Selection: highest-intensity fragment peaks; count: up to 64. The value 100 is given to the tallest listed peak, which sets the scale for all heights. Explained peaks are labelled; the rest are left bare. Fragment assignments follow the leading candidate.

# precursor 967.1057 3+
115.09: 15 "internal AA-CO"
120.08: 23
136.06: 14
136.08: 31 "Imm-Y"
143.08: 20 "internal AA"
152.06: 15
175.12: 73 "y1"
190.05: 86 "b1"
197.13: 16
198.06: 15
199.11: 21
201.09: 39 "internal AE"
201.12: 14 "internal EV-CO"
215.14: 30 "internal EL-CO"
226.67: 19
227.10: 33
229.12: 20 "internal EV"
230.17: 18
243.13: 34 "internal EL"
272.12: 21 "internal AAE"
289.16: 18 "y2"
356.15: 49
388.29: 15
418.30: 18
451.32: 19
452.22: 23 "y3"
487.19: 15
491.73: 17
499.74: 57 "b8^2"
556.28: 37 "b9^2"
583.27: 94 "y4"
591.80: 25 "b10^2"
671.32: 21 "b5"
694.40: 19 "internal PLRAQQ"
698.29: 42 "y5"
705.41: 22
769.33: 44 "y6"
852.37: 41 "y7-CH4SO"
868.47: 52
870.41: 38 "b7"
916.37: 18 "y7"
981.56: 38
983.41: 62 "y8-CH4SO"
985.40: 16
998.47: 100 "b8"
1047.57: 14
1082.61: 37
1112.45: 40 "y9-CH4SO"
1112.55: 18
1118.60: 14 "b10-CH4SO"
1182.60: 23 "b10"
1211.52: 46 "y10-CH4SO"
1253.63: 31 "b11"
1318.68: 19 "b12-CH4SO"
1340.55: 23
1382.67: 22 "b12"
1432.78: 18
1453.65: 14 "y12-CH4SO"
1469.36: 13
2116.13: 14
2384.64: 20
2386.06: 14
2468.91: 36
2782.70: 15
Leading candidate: [Acetyl]-M[Oxidation]DPLRAQQLAAELEVEMM[Oxidation]ADMYNR (leaning); alternatively [Acetyl]-M[Oxidation]DPLRAQQLAAELEVEM[Oxidation]MADMYNR (doubtful)
Protein: Mitochondrial import inner membrane translocase subunit Tim10 (TIMM10, P62072); Position in protein: 1-24; Observed mass: 2898.295 Da

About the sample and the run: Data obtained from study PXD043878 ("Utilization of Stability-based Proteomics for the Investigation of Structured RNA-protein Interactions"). In terms of species, the sample is from Homo sapiens. Digestion enzyme: trypsin. Spectra were recorded on Orbitrap Exploris 480 using HCD fragmentation.